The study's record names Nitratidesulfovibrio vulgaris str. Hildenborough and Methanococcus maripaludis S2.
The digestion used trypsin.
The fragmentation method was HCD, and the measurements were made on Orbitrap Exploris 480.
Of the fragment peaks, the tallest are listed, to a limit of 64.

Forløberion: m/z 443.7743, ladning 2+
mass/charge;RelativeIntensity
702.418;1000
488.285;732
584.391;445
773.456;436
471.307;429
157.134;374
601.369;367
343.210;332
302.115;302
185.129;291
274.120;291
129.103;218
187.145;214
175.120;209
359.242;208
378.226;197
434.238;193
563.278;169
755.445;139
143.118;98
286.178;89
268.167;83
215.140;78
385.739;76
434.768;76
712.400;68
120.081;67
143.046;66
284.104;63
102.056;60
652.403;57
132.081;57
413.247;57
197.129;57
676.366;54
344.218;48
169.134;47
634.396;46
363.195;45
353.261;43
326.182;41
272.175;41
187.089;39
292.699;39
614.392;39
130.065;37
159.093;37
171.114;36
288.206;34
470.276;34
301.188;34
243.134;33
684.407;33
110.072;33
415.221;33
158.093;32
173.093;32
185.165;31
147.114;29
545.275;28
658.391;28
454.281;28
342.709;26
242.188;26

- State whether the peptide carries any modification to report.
  Negative.

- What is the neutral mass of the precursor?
  Using (m/z − 1.00728) × 2, the mass is 885.534 Da.

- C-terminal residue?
  It is arginine (R).

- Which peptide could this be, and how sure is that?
  LATIEALR (0.99)

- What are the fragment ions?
  102.056  immonium E
157.134  a2
158.093  y1-NH3
173.093  internal-AT
175.120  y1
185.129  b2
187.145  internal-TI-CO
197.129  internal-TI-H2O
215.140  internal-TI
243.134  internal-IE
268.167  b3-H2O
286.178  b3
288.206  y2
301.188  y5++
342.709  y6-H2O++
359.242  y3
378.226  y7-H2O++
415.221  internal-ATIE
434.768  precursor-H2O++
470.276  y4-H2O
488.285  y4
601.369  y5
684.407  y6-H2O
702.418  y6
755.445  y7-H2O
773.456  y7

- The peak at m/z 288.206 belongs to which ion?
  The ion observed at m/z 288.206 is y2. It represents the last 2 residues (LR), charge 1+.

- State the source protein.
  Uncharacterized protein (DVU_0337, Q72F77, Nitratidesulfovibrio vulgaris), residues 458 to 465.

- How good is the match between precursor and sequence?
  The error is +6.4 ppm relative to the theoretical m/z of 443.7715.